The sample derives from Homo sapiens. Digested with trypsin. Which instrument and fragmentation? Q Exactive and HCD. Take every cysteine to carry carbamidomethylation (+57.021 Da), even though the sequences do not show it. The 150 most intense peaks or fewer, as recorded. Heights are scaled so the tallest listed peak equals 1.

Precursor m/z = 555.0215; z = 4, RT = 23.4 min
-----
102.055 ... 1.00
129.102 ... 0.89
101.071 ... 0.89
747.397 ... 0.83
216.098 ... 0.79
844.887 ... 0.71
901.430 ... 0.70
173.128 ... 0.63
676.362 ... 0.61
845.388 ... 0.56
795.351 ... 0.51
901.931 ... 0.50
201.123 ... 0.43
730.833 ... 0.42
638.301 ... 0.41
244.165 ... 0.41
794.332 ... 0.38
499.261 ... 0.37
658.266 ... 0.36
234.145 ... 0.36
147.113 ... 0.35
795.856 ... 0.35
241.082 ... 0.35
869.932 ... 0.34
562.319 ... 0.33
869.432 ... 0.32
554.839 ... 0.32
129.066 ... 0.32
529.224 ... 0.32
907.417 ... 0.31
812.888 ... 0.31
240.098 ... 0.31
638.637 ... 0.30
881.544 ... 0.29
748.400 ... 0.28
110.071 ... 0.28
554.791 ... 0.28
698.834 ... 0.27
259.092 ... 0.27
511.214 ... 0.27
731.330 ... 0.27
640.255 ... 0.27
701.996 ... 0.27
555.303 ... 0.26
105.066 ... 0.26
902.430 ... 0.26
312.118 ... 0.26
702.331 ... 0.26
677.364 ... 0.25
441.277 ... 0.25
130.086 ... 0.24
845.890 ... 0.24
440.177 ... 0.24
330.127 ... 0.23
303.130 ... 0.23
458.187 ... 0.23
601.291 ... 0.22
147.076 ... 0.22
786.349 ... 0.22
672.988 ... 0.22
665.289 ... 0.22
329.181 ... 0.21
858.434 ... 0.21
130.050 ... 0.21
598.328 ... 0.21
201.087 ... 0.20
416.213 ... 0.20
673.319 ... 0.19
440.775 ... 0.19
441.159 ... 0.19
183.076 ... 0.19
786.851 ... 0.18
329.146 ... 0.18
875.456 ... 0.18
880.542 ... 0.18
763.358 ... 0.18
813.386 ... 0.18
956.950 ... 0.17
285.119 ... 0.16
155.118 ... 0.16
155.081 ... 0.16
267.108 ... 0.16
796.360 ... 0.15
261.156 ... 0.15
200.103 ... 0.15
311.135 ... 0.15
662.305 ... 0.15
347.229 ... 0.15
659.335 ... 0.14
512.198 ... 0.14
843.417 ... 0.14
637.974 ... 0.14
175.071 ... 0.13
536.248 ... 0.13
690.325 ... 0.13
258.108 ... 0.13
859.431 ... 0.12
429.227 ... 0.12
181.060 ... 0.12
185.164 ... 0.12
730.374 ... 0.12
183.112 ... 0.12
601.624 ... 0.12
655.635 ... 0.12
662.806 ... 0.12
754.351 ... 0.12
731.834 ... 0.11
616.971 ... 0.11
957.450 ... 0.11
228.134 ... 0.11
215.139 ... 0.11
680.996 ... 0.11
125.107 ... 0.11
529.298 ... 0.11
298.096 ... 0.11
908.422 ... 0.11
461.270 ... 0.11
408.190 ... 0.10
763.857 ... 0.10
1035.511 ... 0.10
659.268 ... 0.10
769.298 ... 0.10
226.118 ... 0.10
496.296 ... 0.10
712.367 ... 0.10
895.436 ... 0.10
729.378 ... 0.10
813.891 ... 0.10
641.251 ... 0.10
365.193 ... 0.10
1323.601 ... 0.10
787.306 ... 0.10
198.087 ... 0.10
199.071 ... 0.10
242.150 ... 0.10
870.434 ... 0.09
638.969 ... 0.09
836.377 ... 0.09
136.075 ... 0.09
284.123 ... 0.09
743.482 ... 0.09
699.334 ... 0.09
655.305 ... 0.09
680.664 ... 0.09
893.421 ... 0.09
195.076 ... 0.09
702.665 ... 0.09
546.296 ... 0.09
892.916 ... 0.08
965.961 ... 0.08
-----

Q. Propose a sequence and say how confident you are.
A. LSSQLVEHCQKLEEQM(+15.99)NK
ID confidence: 0.99

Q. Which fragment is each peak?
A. 101.071 = Imm-Q, 102.055 = Imm-E, 110.071 = Imm-H, 129.102 = y1-H2O+, 130.086 = y1-NH3+, 147.113 = y1+, 173.128 = a2+, 183.112 = b2-H2O+, 201.123 = b2+, 261.156 = y2+, 285.119 = int SSQ-H2O, 303.130 = int SSQ, 329.181 = int SQL, 408.190 = y3+, 416.213 = b4+, 529.298 = b5+, 536.248 = y4+, 601.291 = y14+++, 601.624 = y14+++ isotope, 662.305 = y10++, 662.806 = y10++ isotope, 665.289 = y5+, 672.988 = y16+++, 673.319 = y16+++ isotope, 698.834 = y11-CH4SO++, 699.334 = y11-CH4SO++ isotope, 701.996 = y17+++, 702.331 = y17+++ isotope, 702.665 = y17+++ 2nd isotope, 712.367 = b12++, 730.833 = y11++, 731.330 = y11++ isotope, 731.834 = y11++ 2nd isotope, 763.358 = y12-CH4SO++, 763.857 = y12-CH4SO++ isotope, 786.349 = y12-H2O++, 786.851 = y12-H2O++ isotope, 794.332 = y6+, 795.351 = y12++, 795.856 = y12++ isotope, 796.360 = y12++ 2nd isotope, 812.888 = y13-CH4SO++, 813.386 = y13-CH4SO++ isotope, 813.891 = y13-CH4SO++ 2nd isotope, 836.377 = y13-NH3++, 843.417 = y7-CH4SO+, 844.887 = y13++, 845.388 = y13++ isotope, 845.890 = y13++ 2nd isotope, 869.432 = y14-CH4SO++, 869.932 = y14-CH4SO++ isotope, 870.434 = y14-CH4SO++ 2nd isotope, 892.916 = y14-NH3++, 893.421 = y14-NH3++ isotope, 901.430 = y14++, 901.931 = y14++ isotope, 902.430 = y14++ 2nd isotope, 907.417 = y7+, 908.422 = y7+ isotope, 956.950 = y15-NH3++, 957.450 = y15-NH3++ isotope, 1035.511 = y8+, 1323.601 = y10+
Likely co-fragmented peptide: QAEEAEEQANTNLSK, charge 3, m/z 554.59; its peaks: 200.103 = b2+, 234.145 = y2+, 329.146 = b3+, 347.229 = y3+, 458.187 = b4+, 461.270 = y4+, 529.224 = b5+, 562.319 = y5+, 658.266 = b6+, 676.362 = y6+, 747.397 = y7+, 787.306 = b7+, 875.456 = y8+